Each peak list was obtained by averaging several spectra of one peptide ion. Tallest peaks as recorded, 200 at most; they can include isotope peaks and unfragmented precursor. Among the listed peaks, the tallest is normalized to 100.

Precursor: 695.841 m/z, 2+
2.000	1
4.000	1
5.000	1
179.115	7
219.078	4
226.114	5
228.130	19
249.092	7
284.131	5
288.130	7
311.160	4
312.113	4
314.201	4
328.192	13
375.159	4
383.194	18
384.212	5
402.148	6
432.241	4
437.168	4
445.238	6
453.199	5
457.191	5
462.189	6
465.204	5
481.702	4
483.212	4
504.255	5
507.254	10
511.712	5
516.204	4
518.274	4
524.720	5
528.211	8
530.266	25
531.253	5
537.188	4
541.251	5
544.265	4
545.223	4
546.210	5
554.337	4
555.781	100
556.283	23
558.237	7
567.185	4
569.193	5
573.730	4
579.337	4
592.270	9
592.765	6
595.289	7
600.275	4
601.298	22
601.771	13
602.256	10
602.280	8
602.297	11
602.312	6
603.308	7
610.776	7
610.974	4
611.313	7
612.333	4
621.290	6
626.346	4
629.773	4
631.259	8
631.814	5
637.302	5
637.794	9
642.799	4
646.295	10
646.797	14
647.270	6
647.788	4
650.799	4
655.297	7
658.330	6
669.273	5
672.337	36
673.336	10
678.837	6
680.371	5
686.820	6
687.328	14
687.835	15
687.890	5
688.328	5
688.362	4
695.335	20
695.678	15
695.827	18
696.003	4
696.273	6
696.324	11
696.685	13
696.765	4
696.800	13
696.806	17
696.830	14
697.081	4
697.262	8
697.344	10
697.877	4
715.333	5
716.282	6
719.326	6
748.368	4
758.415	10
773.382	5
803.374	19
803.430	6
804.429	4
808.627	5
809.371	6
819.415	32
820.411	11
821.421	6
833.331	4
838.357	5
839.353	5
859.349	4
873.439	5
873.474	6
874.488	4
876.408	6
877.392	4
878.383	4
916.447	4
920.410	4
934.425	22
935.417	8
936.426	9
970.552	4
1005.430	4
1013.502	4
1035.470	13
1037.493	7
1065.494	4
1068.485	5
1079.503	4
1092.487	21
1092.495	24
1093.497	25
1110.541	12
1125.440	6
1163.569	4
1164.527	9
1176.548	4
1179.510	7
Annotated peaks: 284.131 (y2 +QH), 383.194 (y3 +V), 530.266 (y4 +F), 601.298 (y5 +A), 672.337 (y6 +A), 819.415 (y7 +F), 934.425 (y8 +D), 1035.470 (y9 +T), 1092.495 (y10 +G), 610.776 (y12(2+) +GA), 646.295 (y13(2+) +A), 228.130 (b3 +VAG), 719.326 (b8), 655.297 (y6-NH3), 601.771 (y12-H2O(2+)), 602.256 (y12-NH3(2+)), 637.302 (y13-H2O(2+)), 637.794 (y13-NH3(2+)), 686.820 (parent-H2O(2+)), 687.328 (parent-NH3(2+)), 695.827 (parent(2+)), 602.280 (y12-H2O(2+) 13C), 646.797 (y13(2+) 13C), 673.336 (y6 13C), 687.835 (parent-NH3(2+) 13C), 688.328 (parent-NH3(2+) 13C2), 696.324 (parent(2+) 13C), 820.411 (y7 13C), 821.421 (y7 13C2), 935.417 (y8 13C), 936.426 (y8 13C2), 1093.497 (y10 13C)
Best hit: VAGAGTDFAAFVQH
How sure: high, 99%
Modified residues: none
Molecular formula: C63H91N17O19
Calculated mass: 1389.6677 Da
Explained intensity: 35%
Order not shown by the fragments: Q13-H14

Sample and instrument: In terms of species, the sample is from Zea mays. MS2 fragmentation method: CID.